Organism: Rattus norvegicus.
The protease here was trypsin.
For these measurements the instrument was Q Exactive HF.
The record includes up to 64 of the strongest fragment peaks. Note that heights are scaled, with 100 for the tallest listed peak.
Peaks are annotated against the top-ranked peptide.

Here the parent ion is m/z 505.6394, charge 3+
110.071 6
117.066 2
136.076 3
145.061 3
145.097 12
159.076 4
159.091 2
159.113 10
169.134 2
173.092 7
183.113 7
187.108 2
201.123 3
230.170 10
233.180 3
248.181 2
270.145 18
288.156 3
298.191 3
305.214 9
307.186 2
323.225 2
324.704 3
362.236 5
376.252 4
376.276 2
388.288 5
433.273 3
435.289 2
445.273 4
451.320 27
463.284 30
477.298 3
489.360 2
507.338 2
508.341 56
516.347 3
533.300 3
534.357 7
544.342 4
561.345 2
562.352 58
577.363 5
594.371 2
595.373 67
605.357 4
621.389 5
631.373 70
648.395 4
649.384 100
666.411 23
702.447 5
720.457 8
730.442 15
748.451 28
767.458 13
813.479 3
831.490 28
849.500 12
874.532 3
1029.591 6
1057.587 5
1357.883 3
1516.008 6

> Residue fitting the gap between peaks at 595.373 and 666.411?
The spacing comes out at 71.038. That corresponds to alanine (A), residue mass 71.037.

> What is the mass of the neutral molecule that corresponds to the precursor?
Taking the proton mass 1.00728 off the m/z and then multiplying by 3 gives 1513.896 Da.

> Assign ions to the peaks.
451.320 y1, 508.341 y2, 595.373 y3, 298.191 y3(2+), 666.411 y4, 767.458 y5, 362.236 b1, 463.284 b2, 562.352 b3, 649.384 b4, 748.451 b5, 849.500 b6, 577.363 y3-H2O, 648.395 y4-H2O, 324.704 y4-H2O(2+), 445.273 b2-H2O, 544.342 b3-H2O, 631.373 b4-H2O, 730.442 b5-H2O, 831.490 b6-H2O, 435.289 a2, 534.357 a3, 621.389 a4, 720.457 a5, 117.066 internal SG-CO, 145.061 internal SG, 145.097 internal TA-CO, 159.076 internal AS, 159.113 internal VS-CO, 173.092 internal TA, 183.113 internal TV-H2O, 187.108 internal VS, 201.123 internal TV, 270.145 internal TVS-H2O, 288.156 internal TVS, 305.214 cleaved tag

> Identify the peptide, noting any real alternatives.
[+304.2071]-GTVSVTASGK[+304.2071]
Estimated confidence: 99%
Competing matches: none

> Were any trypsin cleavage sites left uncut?
The peptide contains none.

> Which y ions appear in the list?
y1, y2, y3, y4 and y5.

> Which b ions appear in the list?
b1, b2, b3, b4, b5 and b6.

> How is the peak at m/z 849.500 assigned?
The ion b6 accounts for m/z 849.500: the first 6 residues (GTVSVT), charge 1+.